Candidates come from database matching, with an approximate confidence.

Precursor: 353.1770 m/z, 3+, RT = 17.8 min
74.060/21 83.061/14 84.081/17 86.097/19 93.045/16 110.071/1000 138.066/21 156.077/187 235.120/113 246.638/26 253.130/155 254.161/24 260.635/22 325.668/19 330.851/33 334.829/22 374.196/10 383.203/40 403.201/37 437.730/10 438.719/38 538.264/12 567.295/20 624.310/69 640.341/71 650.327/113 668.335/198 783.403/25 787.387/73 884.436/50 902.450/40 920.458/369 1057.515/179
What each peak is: 156.077 [y1], 253.130 [y2], 538.264 [y5], 920.458 [y8], 235.120 [b2], 260.635 [b4^2+], 403.201 [b7^2+], 902.450 [b8], 138.066 [y1-H2O], 374.196 [b3-NH3], 787.387 [b7-H2O], 884.436 [b8-H2O], 1057.515 [p], 254.161 [int(PR)], 383.203 [int(PRE)], 668.335 [int(PREPST)], 74.060 [immonium T], 110.071 [immonium H]
Possible peptides: {"HPREPSTPH": "high, 99%"}
Formula: C45H68N16O14
Theoretical neutral mass: 1056.5101 Da
Explained intensity: 83%
Bonds covered: 5 of 8
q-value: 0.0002
Neutral mass: 1056.509 Da

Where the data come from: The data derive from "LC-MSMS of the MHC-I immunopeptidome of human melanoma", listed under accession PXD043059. This one is from Homo sapiens. Conditions of this sample: extract: MHC class I immunoprecipitated peptides. Digestion enzyme: none used. The instrument in this experiment was orbitrap.